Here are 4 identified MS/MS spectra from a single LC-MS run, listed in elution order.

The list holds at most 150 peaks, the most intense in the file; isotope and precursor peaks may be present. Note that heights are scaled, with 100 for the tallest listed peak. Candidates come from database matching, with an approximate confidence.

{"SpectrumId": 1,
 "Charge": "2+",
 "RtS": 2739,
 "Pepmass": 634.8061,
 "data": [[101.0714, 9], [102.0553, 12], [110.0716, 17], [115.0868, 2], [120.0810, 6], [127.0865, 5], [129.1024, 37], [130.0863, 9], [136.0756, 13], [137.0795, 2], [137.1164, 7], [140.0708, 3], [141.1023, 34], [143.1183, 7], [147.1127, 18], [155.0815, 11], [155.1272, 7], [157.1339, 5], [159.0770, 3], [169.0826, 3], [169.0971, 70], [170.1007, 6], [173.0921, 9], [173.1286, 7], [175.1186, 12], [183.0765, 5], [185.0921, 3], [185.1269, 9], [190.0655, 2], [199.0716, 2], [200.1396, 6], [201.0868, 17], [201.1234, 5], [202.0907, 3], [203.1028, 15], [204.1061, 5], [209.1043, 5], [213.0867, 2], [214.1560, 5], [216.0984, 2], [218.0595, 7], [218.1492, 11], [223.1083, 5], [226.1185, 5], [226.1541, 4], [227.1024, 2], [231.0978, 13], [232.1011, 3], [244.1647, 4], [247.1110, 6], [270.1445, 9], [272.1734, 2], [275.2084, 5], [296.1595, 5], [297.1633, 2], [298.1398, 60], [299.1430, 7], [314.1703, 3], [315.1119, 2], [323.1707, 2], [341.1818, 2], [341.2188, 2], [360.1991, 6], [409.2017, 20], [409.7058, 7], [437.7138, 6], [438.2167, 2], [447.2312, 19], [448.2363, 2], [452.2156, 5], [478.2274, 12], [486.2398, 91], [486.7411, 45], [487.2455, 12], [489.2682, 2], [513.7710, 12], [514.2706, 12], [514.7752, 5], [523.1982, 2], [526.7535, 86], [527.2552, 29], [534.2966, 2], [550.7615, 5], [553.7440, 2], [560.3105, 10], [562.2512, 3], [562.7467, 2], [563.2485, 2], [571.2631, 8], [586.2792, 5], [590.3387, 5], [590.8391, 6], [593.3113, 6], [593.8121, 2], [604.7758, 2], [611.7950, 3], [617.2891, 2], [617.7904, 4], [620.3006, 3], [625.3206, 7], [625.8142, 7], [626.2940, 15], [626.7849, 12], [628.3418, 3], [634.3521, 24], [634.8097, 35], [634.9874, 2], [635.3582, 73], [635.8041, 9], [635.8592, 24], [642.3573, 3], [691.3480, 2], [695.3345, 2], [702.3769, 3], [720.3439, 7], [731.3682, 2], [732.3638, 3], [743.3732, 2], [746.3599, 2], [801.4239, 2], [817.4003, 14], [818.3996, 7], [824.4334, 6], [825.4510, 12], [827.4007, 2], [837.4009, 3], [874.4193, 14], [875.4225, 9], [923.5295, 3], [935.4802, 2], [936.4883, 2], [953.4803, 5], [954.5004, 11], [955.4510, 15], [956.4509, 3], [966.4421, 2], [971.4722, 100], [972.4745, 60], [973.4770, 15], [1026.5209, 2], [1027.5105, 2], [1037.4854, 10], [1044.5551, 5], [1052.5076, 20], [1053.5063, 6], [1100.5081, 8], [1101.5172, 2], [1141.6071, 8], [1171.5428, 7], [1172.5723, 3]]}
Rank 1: PAEPGPC[Carbamidomethyl]LSGQR - 0.99
Chemical formula: C52H85N17O18S | Error: -0.2 ppm | Explained intensity: 51% | Cleavages seen: 11 of 11 | Residues whose order the peaks leave open: none
Fragment ions: 175.1186 y1 | 360.1991 y3 | 447.2312 y4 | 560.3105 y5 | 720.3439 y6 | 817.4003 y7 | 409.2017 y7++ | 874.4193 y8 | 437.7138 y8++ | 971.4722 y9 | 486.2398 y9++ | 1100.5081 y10 | 550.7615 y10++ | 1171.5428 y11 | 586.2792 y11++ | 169.0971 b2 | 298.1398 b3 | 452.2156 b5 | 966.4421 b10 | 141.1023 a2 | 270.1445 a3 | 626.2940 precursor-NH3++ | 634.8097 precursor++ | 127.0865 internal PG-CO | 155.0815 internal PG | 173.0921 internal AE-CO | 173.1286 internal LS-CO | 183.0765 internal AE-H2O | 201.0868 internal AE | 201.1234 internal LS | 227.1024 internal EP | 315.1119 internal GPC[Carbamidomethyl] | 101.0714 imm(Q) | 102.0553 imm(E) | 170.1007 b2 13C | 202.0907 internal AE 13C | 299.1430 b3 13C | 409.7058 y7++ 13C | 438.2167 y8++ 13C | 448.2363 y4 13C | 486.7411 y9++ 13C | 487.2455 y9++ 13C2 | 818.3996 y7 13C | 875.4225 y8 13C | 972.4745 y9 13C | 973.4770 y9 13C2 | 1101.5172 y10 13C

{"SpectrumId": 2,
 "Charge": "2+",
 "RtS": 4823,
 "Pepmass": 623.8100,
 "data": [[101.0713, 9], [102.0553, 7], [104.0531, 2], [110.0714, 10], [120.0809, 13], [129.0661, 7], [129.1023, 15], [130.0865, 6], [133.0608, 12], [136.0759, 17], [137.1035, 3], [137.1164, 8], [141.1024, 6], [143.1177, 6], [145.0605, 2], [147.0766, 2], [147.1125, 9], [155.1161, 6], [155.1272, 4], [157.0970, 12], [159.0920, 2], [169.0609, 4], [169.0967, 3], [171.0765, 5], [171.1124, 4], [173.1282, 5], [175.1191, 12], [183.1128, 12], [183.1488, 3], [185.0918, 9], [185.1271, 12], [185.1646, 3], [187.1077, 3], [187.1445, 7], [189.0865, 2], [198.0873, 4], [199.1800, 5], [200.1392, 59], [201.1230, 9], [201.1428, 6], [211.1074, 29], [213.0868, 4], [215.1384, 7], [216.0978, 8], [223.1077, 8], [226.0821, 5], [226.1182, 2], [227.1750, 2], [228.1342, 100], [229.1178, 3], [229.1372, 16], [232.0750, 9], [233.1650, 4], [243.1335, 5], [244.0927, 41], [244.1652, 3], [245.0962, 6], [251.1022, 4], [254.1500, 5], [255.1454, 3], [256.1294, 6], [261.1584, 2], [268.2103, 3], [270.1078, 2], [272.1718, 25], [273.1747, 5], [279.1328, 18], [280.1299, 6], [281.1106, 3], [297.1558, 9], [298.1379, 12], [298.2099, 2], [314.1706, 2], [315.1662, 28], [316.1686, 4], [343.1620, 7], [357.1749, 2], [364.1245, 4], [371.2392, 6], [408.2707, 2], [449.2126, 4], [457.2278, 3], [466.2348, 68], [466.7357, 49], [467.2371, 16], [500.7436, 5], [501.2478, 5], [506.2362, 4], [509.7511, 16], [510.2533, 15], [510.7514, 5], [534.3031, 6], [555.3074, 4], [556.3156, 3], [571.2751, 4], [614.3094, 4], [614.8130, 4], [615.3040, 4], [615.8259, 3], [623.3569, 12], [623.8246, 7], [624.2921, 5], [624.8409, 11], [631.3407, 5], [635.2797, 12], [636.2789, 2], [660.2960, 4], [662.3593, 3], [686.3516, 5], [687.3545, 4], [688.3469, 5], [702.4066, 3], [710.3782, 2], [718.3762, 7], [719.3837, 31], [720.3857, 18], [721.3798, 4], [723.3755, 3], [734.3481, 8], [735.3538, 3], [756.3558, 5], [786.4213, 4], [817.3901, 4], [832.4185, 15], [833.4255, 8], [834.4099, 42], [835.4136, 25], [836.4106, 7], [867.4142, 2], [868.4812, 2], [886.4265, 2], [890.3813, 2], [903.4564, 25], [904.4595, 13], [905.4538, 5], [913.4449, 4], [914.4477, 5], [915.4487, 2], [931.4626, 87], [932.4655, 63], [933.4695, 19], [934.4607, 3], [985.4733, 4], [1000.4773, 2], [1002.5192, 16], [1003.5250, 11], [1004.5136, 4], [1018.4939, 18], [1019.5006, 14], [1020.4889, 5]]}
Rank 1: NLSPDGQYVPR picked at isotope +1 - 0.90
Chemical formula: C54H84N16O18 | Explained intensity: 61% | Cleavages seen: 9 of 10 | Residues whose order the peaks leave open: N1-L2
Fragment ions: 175.1191 y1 | 272.1718 y2 | 371.2392 y3 | 534.3031 y4 | 662.3593 y5 | 719.3837 y6 | 834.4099 y7 | 931.4626 y8 | 466.2348 y8++ | 1018.4939 y9 | 509.7511 y9++ | 228.1342 b2 | 315.1662 b3 | 255.1454 y2-NH3 | 817.3901 y7-NH3 | 913.4449 y8-H2O | 457.2278 y8-H2O++ | 1000.4773 y9-H2O | 500.7436 y9-H2O++ | 211.1074 b2-NH3 | 297.1558 b3-H2O | 298.1379 b3-NH3 | 200.1392 a2 | 614.3094 precursor-H2O++ | 157.0970 internal SP-CO | 173.1282 internal LS-CO | 183.1128 internal LS-H2O | 185.0918 internal SP | 201.1230 internal LS | 213.0868 internal PD | 270.1078 internal PDG | 660.2960 internal PDGQYV | 101.0713 imm(Q) | 136.0759 imm(Y) | 201.1428 a2 13C | 229.1372 b2 13C | 273.1747 y2 13C | 316.1686 b3 13C | 466.7357 y8++ 13C | 467.2371 y8++ 13C2 | 501.2478 y9-H2O++ 13C | 510.2533 y9++ 13C | 510.7514 y9++ 13C2 | 614.8130 precursor-H2O++ 13C | 720.3857 y6 13C | 835.4136 y7 13C | 836.4106 y7 13C2 | 914.4477 y8-H2O 13C | 915.4487 y8-H2O 13C2 | 932.4655 y8 13C | 933.4695 y8 13C2 | 1019.5006 y9 13C

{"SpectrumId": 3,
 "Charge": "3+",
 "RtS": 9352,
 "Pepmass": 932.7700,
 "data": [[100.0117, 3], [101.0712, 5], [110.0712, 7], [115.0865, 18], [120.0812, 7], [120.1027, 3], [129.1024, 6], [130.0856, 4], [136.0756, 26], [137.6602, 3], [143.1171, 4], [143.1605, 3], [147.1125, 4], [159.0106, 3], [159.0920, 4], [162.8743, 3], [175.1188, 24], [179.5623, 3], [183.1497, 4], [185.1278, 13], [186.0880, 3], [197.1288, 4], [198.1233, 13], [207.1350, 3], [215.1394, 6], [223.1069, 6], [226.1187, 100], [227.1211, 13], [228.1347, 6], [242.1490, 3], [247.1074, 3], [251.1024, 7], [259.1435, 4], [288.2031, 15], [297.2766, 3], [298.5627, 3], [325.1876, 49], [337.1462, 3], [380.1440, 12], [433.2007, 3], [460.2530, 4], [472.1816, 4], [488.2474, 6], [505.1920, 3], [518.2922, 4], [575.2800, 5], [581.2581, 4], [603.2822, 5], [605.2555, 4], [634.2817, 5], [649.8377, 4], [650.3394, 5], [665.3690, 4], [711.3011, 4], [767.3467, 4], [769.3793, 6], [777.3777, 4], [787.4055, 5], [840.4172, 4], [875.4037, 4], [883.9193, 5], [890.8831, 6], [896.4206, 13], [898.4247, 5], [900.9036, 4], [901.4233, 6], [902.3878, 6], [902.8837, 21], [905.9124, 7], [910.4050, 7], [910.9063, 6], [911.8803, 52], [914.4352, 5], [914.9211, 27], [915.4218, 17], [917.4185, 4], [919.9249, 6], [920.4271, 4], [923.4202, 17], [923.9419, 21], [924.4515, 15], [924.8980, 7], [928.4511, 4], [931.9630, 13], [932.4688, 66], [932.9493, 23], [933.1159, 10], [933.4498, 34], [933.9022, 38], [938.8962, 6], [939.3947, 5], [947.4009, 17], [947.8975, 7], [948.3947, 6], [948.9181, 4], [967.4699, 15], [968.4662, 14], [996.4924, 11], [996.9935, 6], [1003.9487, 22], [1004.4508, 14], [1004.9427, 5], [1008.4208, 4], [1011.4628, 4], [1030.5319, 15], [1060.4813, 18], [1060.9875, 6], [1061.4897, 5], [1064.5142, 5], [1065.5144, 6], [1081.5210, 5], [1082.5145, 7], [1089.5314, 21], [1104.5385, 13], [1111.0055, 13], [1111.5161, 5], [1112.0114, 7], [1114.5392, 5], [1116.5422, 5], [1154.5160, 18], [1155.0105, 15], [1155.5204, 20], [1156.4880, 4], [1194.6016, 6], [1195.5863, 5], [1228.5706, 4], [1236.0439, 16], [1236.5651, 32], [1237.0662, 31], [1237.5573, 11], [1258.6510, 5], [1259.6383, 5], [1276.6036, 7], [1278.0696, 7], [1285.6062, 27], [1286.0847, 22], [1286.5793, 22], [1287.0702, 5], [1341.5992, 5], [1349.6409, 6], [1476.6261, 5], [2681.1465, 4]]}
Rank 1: PQVYSTLLNSGC[Carbamidomethyl]QGGEHAAC[Carbamidomethyl]FTELR picked at isotope +1 - 0.90
Chemical formula: C118H183N35O40S2 | Explained intensity: 44% | Cleavages seen: 15 of 24 | Residues whose order the peaks leave open: N9-E16, A19-C20, T22-E23
Fragment ions: 175.1188 y1 | 288.2031 y2 | 518.2922 y4 | 665.3690 y5 | 896.4206 y7 | 967.4699 y8 | 1104.5385 y9 | 947.4009 y17++ | 1003.9487 y18++ | 1060.4813 y19++ | 1111.0055 y20++ | 1154.5160 y21++ | 1236.0439 y22++ | 1285.6062 y23++ | 1349.6409 y24++ | 226.1187 b2 | 325.1876 b3 | 488.2474 b4 | 575.2800 b5 | 914.9211 b17++ | 938.8962 y17-NH3++ | 1276.6036 y23-H2O++ | 905.9124 b17-H2O++ | 198.1233 a2 | 460.2530 a4 | 186.0880 internal QG | 197.1288 internal TL-H2O | 215.1394 internal TL | 223.1069 internal YS-CO | 228.1347 internal QV | 251.1024 internal YS | 101.0712 imm(Q) | 110.0712 imm(H) | 120.0812 imm(F) | 136.0756 imm(Y) | 227.1211 b2 13C | 915.4218 b17++ 13C | 939.3947 y17-NH3++ 13C | 947.8975 y17++ 13C | 948.3947 y17++ 13C2 | 968.4662 y8 13C | 1004.4508 y18++ 13C | 1060.9875 y19++ 13C | 1061.4897 y19++ 13C2 | 1111.5161 y20++ 13C | 1112.0114 y20++ 13C2 | 1155.0105 y21++ 13C | 1155.5204 y21++ 13C2

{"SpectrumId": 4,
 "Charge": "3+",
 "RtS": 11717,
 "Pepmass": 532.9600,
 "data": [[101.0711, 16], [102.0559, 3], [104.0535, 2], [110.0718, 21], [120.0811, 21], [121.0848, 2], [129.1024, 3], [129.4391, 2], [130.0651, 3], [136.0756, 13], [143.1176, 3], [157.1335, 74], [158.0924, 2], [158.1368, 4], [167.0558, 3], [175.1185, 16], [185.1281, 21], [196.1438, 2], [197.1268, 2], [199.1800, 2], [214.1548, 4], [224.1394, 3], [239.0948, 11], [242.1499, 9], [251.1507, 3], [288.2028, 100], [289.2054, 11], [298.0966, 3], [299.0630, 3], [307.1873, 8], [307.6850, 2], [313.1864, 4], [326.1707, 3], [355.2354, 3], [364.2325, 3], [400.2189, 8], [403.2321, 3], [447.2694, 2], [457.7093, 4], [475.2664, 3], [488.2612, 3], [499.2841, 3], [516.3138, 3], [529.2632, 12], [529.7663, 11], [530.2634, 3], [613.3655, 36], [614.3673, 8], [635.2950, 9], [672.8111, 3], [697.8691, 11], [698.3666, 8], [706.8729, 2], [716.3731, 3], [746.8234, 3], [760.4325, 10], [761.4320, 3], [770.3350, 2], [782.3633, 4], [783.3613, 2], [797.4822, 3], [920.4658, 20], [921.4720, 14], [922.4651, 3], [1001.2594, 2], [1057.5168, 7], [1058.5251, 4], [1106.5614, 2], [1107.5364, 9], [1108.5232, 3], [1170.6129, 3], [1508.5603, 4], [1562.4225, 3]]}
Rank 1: ALQLLHC[Carbamidomethyl]FPLDIR picked at isotope +1 - 0.85; ALQ[Deamidated]LLHC[Carbamidomethyl]FPLDIR - 0.05
Chemical formula: C73H118N20O18S | Explained intensity: 79% | Cleavages seen: 11 of 12 | Residues whose order the peaks leave open: A1-L2
Fragment ions (first sequence): 175.1185 y1 | 288.2028 y2 | 403.2321 y3 | 516.3138 y4 | 613.3655 y5 | 307.1873 y5++ | 760.4325 y6 | 920.4658 y7 | 1057.5168 y8 | 529.2632 y8++ | 1170.6129 y9 | 185.1281 b2 | 313.1864 b3 | 158.0924 y1-NH3 | 499.2841 y4-NH3 | 697.8691 y11-NH3++ | 157.1335 a2 | 214.1548 internal LQ-CO | 242.1499 internal LQ | 251.1507 internal LH | 298.0966 internal HC[Carbamidomethyl] | 326.1707 internal PLD | 355.2354 internal LQL | 364.2325 internal LLH | 101.0711 imm(Q) | 110.0718 imm(H) | 120.0811 imm(F) | 121.0848 imm(F) 13C | 158.1368 a2 13C | 289.2054 y2 13C | 529.7663 y8++ 13C | 530.2634 y8++ 13C2 | 614.3673 y5 13C | 698.3666 y11-NH3++ 13C | 761.4320 y6 13C | 921.4720 y7 13C | 1058.5251 y8 13C

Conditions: The sample was taken from Homo sapiens. The digesting enzyme was trypsin. The experiment used HCD for fragmentation.